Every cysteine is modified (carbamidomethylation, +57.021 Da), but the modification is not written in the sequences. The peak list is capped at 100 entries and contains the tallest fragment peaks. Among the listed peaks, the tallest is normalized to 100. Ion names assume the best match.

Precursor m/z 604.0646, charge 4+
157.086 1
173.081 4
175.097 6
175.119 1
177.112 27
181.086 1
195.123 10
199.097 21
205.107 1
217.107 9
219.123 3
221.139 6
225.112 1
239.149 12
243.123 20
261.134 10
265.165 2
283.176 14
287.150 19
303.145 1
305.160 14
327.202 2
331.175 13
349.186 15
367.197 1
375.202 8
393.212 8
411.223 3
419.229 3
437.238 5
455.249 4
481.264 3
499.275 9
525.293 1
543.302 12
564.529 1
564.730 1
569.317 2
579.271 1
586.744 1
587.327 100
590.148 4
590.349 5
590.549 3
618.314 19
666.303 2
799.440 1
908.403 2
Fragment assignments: no ion series assigned
Proposed peptide: unknown

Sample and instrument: Sample species: Drosophila melanogaster. Proteolytic enzyme: trypsin. Tandem mass spectra were obtained on Orbitrap Eclipse by means of HCD fragmentation.